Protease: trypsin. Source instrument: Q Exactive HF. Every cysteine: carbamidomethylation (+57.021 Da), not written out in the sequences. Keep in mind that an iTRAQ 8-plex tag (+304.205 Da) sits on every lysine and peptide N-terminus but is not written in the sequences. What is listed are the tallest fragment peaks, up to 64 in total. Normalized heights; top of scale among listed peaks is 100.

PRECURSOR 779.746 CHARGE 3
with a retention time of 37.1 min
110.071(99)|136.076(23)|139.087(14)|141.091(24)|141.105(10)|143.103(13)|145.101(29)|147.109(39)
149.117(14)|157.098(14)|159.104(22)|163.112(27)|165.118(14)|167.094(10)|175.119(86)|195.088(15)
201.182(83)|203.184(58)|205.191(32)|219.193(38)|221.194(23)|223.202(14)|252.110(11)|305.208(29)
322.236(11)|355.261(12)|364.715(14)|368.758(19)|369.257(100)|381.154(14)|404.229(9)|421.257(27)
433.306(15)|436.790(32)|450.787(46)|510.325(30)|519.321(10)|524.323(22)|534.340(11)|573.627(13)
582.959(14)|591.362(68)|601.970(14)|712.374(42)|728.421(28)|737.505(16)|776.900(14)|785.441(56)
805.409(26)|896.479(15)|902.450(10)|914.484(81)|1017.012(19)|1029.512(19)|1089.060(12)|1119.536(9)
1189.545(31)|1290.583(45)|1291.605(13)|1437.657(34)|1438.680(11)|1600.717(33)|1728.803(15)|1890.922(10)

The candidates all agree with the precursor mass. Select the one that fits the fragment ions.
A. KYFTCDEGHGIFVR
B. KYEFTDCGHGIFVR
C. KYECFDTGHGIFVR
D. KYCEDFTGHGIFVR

A, peptide KYFTCDEGHGIFVR. Count of matched b and y ions: 21 for A, 15 for B, 15 for C and 15 for D.

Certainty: confident, 99%
Peak annotations: {"y1": 175.12, "y3": 421.26, "y4": 534.34, "y5": 591.36, "y6": 728.42, "y6++": 364.72, "y7": 785.44, "y8": 914.48, "y9": 1029.51, "y10": 1189.55, "y11": 1290.58, "y12": 1437.66, "y13": 1600.72, "b1": 737.51, "b1++": 369.26, "b2++": 450.79, "b3++": 524.32, "b6++": 712.37, "b7++": 776.90, "b8++": 805.41, "b10++": 902.45, "y3-NH3": 404.23, "y8-H2O": 896.48, "internal GH-CO": 167.09, "internal GH": 195.09, "internal GHG": 252.11, "internal EGHG": 381.15, "imm(H)": 110.07, "imm(Y)": 136.08}